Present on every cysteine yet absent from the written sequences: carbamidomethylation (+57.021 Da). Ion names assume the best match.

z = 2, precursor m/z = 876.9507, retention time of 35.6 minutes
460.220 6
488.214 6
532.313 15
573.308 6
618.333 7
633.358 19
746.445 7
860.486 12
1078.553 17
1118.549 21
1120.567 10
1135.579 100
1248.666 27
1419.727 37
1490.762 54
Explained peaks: 488.214 b5-NH3, 532.313 y5, 618.333 b6, 633.358 y6, 746.445 y7, 860.486 y8, 1078.553 y9, 1118.549 y10-NH3, 1135.579 y10, 1248.666 y11, 1419.727 y13, 1490.762 y14
Assignment: VYAGNLGW(diox)NLTSQGLK (0.90)
Modifications: dioxidation on W8
Theoretical neutral mass: 1751.8842 Da
Precursor error: +1.5 ppm
Bonds covered: 9 of 15
Observed mass: 1751.887 Da
Order not fixed by the main ion series: V1-Y2, G4-N5, S12-K16

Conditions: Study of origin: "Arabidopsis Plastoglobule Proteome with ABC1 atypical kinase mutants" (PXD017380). Sample origin: Arabidopsis thaliana. The study asks how loss of ABC1 atypical kinases changes the protein composition of chloroplast plastoglobules and thylakoids in Arabidopsis. Wild type and null mutants abc1k1, abc1k3 and abc1k6 were grown on soil, and plastoglobule and thylakoid proteins were separated on two gels (biological replicates). Each lane was cut into gel slices and analysed by label-free LC-MS/MS. Sample conditions: strain: Col-0; time: 2.5 weeks growth; medium: soil, 16 hour photoperiod. Proteins were proteolysed with trypsin. The mass spectrometer was Q Exactive.